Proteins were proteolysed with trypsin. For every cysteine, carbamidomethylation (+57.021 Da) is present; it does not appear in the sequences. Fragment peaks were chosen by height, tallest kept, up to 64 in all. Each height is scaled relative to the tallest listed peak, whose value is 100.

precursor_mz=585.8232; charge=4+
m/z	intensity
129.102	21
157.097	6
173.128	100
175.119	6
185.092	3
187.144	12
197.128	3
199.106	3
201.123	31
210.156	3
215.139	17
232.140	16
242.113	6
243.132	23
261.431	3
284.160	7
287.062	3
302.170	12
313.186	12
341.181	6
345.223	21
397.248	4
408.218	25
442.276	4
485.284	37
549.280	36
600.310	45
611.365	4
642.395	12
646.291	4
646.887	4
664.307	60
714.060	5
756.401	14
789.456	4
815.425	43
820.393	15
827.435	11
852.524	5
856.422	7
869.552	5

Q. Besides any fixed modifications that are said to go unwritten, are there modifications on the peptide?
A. Yes, namely oxidation on M20.

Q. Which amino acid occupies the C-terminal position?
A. R = arginine.

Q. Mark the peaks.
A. 175.119 [y1 +R], 232.140 [y2 +G], 345.223 [y3 +L], 549.280 [y5 +GM[+15.9949]], 664.307 [y6 +D], 820.393 [y8 +GV], 714.060 [y21(3+)], 201.123 [b2 +SL], 302.170 [b3 +T], 642.395 [b6 +LAR], 852.524 [b8 +PL], 789.456 [b16(2+)], 485.284 [y5-CH4SO], 600.310 [y6-CH4SO], 646.291 [y6-H2O], 756.401 [y8-CH4SO], 827.435 [y9-CH4SO], 284.160 [b3-H2O], 397.248 [b4-H2O], 313.186 [b6-NH3(2+)], 173.128 [a2], 129.102 [internal GV-CO], 157.097 [internal GV], 185.092 [internal PS], 187.144 [internal LT-CO], 197.128 [internal LT-H2O], 215.139 [internal LT], 242.113 [internal PSG], 341.181 [internal PSGV], 442.276 [internal TLAR]

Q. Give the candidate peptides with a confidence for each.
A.
  SLTLARPLKEPSGVAGVDGM[+15.9949]LGR (99%)

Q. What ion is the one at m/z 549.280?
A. At m/z 549.280: y5, corresponding to the last 5 residues (GMLGR), charge 1+.

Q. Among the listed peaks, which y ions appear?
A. y1, y2, y3, y5, y6, y8 and y21.

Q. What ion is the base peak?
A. m/z: 173.128 | Ion: a2 | Description: the first 2 residues (SL), charge 1+, minus CO